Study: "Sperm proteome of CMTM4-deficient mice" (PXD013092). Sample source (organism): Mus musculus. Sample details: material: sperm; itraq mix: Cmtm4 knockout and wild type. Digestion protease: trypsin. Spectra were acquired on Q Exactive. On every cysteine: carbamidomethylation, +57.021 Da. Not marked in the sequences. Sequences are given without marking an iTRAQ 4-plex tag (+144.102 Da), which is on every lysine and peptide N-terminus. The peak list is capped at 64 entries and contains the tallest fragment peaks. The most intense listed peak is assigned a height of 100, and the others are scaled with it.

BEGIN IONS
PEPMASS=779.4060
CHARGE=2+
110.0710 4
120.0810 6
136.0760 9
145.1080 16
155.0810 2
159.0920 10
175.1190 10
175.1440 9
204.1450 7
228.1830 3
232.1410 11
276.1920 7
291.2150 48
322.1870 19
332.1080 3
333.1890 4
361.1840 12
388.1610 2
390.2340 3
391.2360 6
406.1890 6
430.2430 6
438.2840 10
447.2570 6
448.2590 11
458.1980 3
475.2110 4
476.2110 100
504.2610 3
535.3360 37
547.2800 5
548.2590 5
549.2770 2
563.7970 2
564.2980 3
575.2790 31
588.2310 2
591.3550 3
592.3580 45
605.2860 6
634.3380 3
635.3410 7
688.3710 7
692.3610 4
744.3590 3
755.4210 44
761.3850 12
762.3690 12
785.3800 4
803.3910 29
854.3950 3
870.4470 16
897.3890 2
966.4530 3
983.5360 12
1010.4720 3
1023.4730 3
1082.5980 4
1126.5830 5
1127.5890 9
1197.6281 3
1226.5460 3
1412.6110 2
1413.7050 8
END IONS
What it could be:
* SEDVLDYGPFK (0.99)
Modifications: only the fixed ones; Calculated mass: 1556.7966 Da; Error: +0.5 ppm; Bond coverage: 10 of 10; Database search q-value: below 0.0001; Precursor neutral mass: 1556.797 Da; Order taken from the database: none
Peak annotations: 291.2150 -> y1; 438.2840 -> y2; 535.3360 -> y3; 592.3580 -> y4; 755.4210 -> y5; 870.4470 -> y6; 983.5360 -> y7; 1082.5980 -> y8; 1197.6281 -> y9; 232.1410 -> b1; 361.1840 -> b2; 476.2110 -> b3; 575.2790 -> b4; 803.3910 -> b6; 966.4530 -> b7; 1023.4730 -> b8; 458.1980 -> b3-18; 785.3800 -> b6-18; 204.1450 -> a1; 333.1890 -> a2; 155.0810 -> int(GP); 120.0810 -> immonium F; 136.0760 -> immonium Y; 145.1080 -> intact tag